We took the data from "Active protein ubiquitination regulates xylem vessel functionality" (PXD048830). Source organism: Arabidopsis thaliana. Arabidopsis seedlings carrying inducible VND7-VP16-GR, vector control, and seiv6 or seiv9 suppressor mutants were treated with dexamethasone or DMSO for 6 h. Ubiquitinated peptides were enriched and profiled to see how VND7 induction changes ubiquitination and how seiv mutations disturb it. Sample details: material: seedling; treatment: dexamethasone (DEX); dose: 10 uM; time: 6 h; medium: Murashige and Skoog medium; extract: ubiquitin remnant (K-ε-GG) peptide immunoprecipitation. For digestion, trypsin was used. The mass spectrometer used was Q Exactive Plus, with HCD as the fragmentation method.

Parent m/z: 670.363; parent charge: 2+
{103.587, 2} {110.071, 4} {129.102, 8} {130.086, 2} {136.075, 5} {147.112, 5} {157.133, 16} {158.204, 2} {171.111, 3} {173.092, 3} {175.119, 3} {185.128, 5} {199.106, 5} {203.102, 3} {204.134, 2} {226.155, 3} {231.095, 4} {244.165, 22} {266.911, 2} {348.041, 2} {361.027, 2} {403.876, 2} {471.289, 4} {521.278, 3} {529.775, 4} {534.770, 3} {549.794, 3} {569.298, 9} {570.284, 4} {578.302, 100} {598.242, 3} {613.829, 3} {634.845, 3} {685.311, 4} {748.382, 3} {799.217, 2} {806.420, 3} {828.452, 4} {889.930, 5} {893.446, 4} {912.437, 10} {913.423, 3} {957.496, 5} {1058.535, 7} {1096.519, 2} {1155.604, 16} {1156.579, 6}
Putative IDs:
- ALPTEK(gg)DVQPK (confidence 0.99)
Elemental formula: C58H98N16O20; Bond coverage: 8 of 10; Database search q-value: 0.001; Measured neutral mass: 1338.711 Da; Order not fixed by the main ion series: K6-D7, V8-Q9
Ion assignments:
* 129.102 = y1-H2O+
* 130.086 = y1-NH3+
* 147.112 = y1+
* 157.133 = a2+
* 171.111 = internal PT-CO
* 185.128 = b2+
* 199.106 = internal PT
* 203.102 = internal TE-CO
* 226.155 = y2-H2O+
* 231.095 = internal TE
* 244.165 = y2+
* 471.289 = y4+
* 529.775 = y8++
* 569.298 = y5-NH3+
* 570.284 = internal PTEK(gg)
* 578.302 = y9++
* 634.845 = y10++
* 685.311 = internal PTEK(gg)D
* 828.452 = y6+
* 957.496 = y7+
* 1058.535 = y8+
* 1155.604 = y9+